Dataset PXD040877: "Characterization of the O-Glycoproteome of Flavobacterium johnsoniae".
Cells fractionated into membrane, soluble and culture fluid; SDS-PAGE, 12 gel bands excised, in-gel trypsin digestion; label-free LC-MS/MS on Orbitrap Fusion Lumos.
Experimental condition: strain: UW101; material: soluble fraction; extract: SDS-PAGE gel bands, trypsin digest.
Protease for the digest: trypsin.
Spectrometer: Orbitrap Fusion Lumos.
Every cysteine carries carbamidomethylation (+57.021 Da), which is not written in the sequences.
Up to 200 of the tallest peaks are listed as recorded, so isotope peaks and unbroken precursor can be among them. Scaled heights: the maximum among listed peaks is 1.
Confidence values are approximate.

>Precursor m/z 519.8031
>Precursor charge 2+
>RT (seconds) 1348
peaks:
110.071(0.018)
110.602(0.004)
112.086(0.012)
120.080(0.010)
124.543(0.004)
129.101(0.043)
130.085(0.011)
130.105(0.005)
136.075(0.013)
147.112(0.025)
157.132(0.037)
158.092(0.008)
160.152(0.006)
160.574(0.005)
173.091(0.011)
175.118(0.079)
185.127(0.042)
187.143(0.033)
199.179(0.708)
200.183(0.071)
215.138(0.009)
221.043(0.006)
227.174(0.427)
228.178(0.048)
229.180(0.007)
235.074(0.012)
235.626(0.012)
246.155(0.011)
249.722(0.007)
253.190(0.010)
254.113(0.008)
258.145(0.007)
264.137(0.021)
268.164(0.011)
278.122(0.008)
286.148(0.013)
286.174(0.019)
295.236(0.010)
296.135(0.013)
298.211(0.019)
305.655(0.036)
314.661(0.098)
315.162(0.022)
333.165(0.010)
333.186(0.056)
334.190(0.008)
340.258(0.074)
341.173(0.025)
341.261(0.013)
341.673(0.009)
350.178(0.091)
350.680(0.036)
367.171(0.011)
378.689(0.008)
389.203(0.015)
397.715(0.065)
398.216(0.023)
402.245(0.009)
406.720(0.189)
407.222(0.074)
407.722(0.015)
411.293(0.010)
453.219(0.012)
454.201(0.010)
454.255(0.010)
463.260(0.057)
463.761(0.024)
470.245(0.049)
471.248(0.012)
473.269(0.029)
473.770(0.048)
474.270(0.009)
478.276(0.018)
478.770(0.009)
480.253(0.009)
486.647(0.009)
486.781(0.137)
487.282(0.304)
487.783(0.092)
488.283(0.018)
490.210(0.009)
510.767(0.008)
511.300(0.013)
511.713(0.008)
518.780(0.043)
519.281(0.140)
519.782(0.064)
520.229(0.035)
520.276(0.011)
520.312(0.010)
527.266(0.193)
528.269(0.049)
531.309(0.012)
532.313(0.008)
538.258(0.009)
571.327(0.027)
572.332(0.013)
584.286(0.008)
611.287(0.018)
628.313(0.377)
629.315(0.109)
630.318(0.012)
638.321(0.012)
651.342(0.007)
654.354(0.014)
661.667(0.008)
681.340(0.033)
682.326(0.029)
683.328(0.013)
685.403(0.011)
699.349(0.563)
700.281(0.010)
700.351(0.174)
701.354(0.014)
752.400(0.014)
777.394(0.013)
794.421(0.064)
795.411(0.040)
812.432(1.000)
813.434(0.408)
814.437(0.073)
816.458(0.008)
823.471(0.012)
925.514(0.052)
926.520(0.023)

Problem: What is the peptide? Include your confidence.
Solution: LILATGHSAR 99%

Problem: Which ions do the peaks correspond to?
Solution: 110.07 imm(H), 112.09 imm(R-NH3), 157.13 int LA-CO, 158.09 y1-NH3, 173.09 int AT, 175.12 y1, 185.13 int LA, 199.18 a2, 200.18 a2 M+1, 227.17 b2, 228.18 b2 M+1, 229.18 b2 M+2, 246.16 y2, 264.14 y5++, 268.16 int LAT-H2O, 278.12 int TGH-H2O, 286.17 int LAT, 296.14 int TGH, 298.21 int ILA, 305.66 y6-H2O++, 314.66 y6++, 315.16 y6++ M+1, 333.19 y3, 334.19 y3 M+1, 340.26 b3, 341.17 y7-H2O++, 341.26 b3 M+1, 341.67 y7-H2O++ M+1, 350.18 y7++, 350.68 y7++ M+1, 367.17 int ATGH, 397.72 y8-H2O++, 398.22 y8-H2O++ M+1, 406.72 y8++, 407.22 y8++ M+1, 407.72 y8++ M+2, 411.29 b4, 453.22 y4-NH3, 454.26 y9-H2O++, 463.26 y9++, 463.76 y9++ M+1, 470.25 y4, 471.25 y4 M+1, 527.27 y5, 528.27 y5 M+1, 611.29 y6-NH3, 628.31 y6, 629.32 y6 M+1, 630.32 y6 M+2, 681.34 y7-H2O, 682.33 y7-NH3, 683.33 y7-NH3 M+1, 699.35 y7, 700.35 y7 M+1, 701.35 y7 M+2, 794.42 y8-H2O, 795.41 y8-NH3, 812.43 y8, 813.43 y8 M+1, 814.44 y8 M+2, 925.51 y9, 926.52 y9 M+1

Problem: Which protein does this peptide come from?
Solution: FAD dependent oxidoreductase (Fjoh_0279, A5FNA2), residues 244 to 253.

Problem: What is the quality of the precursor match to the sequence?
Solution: Since the calculated m/z is 519.8064, the error works out to -6.3 ppm.